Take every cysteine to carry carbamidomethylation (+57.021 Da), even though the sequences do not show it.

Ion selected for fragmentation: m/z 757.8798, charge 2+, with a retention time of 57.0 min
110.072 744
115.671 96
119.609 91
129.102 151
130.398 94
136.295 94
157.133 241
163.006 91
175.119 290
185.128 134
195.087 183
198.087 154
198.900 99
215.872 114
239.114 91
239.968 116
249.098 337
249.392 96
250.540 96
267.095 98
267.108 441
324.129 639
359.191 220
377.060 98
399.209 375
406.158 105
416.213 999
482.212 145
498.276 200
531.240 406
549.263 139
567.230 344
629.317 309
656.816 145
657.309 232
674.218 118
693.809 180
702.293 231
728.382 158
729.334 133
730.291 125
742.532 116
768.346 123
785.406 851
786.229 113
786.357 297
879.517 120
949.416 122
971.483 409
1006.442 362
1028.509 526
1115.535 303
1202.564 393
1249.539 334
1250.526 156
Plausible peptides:
* LAQSSGWGVMVSHR, probability 99%
Chemical formula: C65H103N21O19S | Theoretical neutral mass: 1513.7460 Da | Precursor mass error: -0.6 ppm | Matched intensity: 41% | Cleavages seen: 11 of 13 | Protein match: Beta-enolase (ENO3, A0A671TZ14) | Residues: 266-279 | Residues whose order the peaks leave open: L1-A2, S12-H13
Peak annotations:
m/z 110.072: immonium H
m/z 157.133: a(2)
m/z 175.119: y(1)
m/z 185.128: b(2)
m/z 399.209: y(3)
m/z 498.276: y(4)
m/z 549.263: y(10)-H2O 2+
m/z 629.317: y(5)
m/z 656.816: y(12)-H2O 2+
m/z 657.309: y(12)-NH3 2+
m/z 728.382: y(6)
m/z 785.406: y(7)
m/z 971.483: y(8)
m/z 1028.509: y(9)
m/z 1115.535: y(10)
m/z 1202.564: y(11)

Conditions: Biological source: Sparus aurata. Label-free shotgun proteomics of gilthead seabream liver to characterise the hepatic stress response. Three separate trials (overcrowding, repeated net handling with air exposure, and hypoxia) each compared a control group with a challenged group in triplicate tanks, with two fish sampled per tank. Conditions of this sample: material: liver; trial: overcrowding; time: 54 days. Peptides were generated by digestion with trypsin. For these measurements the instrument was Q Exactive.